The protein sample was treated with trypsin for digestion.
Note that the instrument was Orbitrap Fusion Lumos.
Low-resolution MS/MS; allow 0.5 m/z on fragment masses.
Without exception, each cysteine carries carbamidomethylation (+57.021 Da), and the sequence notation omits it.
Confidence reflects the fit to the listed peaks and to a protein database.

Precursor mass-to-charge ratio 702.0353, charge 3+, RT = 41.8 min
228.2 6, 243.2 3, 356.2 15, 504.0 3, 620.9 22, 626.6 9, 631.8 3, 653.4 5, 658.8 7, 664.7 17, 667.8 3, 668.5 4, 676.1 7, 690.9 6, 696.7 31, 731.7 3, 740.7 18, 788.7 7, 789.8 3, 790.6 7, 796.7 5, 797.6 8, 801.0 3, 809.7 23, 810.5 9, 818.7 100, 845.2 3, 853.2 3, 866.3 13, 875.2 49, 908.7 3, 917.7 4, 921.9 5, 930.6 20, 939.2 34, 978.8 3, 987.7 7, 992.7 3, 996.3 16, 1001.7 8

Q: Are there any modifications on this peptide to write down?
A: No.

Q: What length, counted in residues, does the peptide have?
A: The peptide has 17 residues.

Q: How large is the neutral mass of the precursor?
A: (m/z − 1.00728) × 3 = 2103.084 Da.

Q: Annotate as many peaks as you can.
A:
676.1 → y10^2+
818.7 → y13^2+ +GVE
875.2 → y14^2+ +I
939.2 → y15^2+ +Q
626.6 → y15^3+
996.3 → y16^2+ +N
664.7 → y16^3+
228.2 → b2 +LN
356.2 → b3 +Q
740.7 → y11^2+ or b13-H2O^2+
809.7 → y13-H2O^2+ or y13-NH3^2+
866.3 → y14-H2O^2+ or y14-NH3^2+

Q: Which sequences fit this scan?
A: LNQIGVENTEENRRLYR - 99%